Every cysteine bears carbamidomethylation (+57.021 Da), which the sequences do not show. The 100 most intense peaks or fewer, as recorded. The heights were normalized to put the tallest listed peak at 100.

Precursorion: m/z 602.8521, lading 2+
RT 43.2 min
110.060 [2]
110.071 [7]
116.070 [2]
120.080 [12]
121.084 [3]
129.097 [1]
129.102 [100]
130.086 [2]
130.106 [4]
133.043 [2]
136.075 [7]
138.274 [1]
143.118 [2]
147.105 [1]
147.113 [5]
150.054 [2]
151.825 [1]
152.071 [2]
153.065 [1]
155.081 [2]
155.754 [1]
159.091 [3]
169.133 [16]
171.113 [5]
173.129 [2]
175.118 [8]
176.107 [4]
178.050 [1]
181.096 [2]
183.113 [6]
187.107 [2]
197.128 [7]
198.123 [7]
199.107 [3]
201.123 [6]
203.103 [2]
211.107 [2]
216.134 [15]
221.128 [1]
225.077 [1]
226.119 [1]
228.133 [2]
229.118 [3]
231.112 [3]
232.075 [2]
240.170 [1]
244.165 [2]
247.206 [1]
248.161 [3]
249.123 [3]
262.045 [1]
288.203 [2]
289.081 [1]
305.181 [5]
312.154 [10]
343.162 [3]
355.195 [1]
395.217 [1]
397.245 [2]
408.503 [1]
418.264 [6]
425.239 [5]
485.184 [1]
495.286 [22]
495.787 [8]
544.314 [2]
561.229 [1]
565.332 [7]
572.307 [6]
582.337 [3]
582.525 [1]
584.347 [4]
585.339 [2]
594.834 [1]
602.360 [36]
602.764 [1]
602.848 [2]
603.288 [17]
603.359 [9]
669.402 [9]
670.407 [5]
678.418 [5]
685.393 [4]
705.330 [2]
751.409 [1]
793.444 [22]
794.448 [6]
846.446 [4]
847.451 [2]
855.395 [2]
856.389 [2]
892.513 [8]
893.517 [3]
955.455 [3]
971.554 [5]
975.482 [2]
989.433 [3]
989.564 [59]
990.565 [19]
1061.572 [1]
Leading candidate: SKPVDIFLGTK (prob. 0.99)
Mods: none; Elemental formula: C56H93N13O16; Cleavages seen: 9 of 10; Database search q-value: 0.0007; Peptide ends: one end was not made by the enzyme; Residues the ladder does not order: S1-K2
Annotated peaks: immonium F (120.080), immonium F+i (121.084), y1-18 (129.102), y1-17 (130.086), y1-18+i (130.106), y1 (147.113), b2-18 (198.123), b2-17 (199.107), b2 (216.134), y2 (248.161), y3 (305.181), int PVD (312.154), y4 (418.264), int PVDI (425.239), y9(2+) (495.286), y9(2+)+i (495.787), y5 (565.332), int PVDIF (572.307), precursor(2+) (602.848), y6 (678.418), int PVDIFL (685.393), y7 (793.444), y7+i (794.448), y8 (892.513), y8+i (893.517), y9-18 (971.554), y9 (989.564), y9+i (990.565)

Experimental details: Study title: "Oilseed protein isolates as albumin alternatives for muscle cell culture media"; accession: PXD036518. Conditions of this sample: organism: Brassica napus; material: rapeseed protein isolate; extract: alkaline extraction, acid precipitation, soluble at pH 7.2, ultrafiltration 3 kDa. The digesting enzyme was trypsin. The peptide ions were fragmented by HCD; the mass spectrometer was Orbitrap Exploris 480.